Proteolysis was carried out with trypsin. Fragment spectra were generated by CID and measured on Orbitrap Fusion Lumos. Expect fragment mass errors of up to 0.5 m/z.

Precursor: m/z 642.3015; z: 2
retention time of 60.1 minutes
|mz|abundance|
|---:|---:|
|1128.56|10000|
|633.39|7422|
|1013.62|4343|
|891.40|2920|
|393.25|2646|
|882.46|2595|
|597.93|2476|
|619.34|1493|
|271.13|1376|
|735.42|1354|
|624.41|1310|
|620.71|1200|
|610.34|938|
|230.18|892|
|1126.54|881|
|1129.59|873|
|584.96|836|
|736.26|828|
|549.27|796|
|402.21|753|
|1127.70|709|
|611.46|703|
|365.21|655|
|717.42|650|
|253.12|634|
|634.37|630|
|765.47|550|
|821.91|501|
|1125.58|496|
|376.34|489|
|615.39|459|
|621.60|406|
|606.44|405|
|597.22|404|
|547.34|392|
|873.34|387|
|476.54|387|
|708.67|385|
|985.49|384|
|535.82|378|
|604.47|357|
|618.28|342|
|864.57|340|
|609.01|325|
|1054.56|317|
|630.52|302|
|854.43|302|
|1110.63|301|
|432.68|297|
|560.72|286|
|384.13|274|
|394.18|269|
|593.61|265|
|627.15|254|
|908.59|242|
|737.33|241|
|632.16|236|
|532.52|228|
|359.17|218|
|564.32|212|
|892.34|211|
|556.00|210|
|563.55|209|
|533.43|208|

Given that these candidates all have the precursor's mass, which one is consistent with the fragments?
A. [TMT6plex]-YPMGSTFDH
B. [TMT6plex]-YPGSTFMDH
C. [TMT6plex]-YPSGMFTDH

B = [TMT6plex]-YPGSTFMDH. b and y ions that find a matching peak: 8 for A, 12 for B and 7 for C.

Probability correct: 0.99
Fragment matches: 253.12 y(2)-H2O | 271.13 y(2) | 365.21 a(1) | 384.13 y(3)-H2O | 393.25 b(1) | 394.18 b(1) M+1 | 402.21 y(3) | 547.34 b(3) | 549.27 y(4) | 633.39 precursor-H2O 2+ | 717.42 b(5)-H2O | 735.42 b(5) | 736.26 b(5) M+1 | 864.57 b(6)-H2O | 873.34 y(8)-H2O | 882.46 b(6) | 891.40 y(8) | 892.34 y(8) M+1 | 985.49 a(7) | 1013.62 b(7) | 1110.63 b(8)-H2O | 1128.56 b(8) | 1129.59 b(8) M+1